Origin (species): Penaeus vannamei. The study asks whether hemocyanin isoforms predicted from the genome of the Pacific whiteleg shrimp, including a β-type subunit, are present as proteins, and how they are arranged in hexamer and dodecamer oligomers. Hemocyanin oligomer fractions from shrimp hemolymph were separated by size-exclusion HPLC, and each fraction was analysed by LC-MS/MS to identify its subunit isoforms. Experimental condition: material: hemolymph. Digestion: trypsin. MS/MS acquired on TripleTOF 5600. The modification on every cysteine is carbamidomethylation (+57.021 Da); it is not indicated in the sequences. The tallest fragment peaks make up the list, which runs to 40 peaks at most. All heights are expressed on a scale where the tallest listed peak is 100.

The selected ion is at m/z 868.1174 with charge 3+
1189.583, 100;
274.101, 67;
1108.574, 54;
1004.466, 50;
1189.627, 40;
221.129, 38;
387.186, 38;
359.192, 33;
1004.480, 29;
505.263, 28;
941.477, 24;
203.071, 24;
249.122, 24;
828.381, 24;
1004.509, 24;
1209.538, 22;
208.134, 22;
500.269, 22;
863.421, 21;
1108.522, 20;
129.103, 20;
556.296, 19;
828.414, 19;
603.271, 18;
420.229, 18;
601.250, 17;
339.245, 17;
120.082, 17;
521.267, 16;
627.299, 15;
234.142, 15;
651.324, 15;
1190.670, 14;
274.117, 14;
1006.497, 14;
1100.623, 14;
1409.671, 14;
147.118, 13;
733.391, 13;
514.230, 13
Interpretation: SDALIKPIKVEAEGFPQEETWSK, 90%
Monoisotopic mass: 2601.3326 Da | Precursor error: -0.9 ppm | Bonds covered: 6 of 22 | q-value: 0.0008 | Source protein: Alpha-2-macroglobulin (C7M84_021513, A0A3R7LW48) | Protein positions: 171-193 | Observed mass: 2601.330 Da
What each peak is: 234.142 [y2 +SK], 521.267 [y4 +TW], 1004.466 [y8], 1108.574 [y19²⁺], 274.101 [b3 +SDA], 387.186 [b4 +L], 500.269 [b5 +I], 129.103 [y1-H2O], 359.192 [a4], 120.082 [F immonium]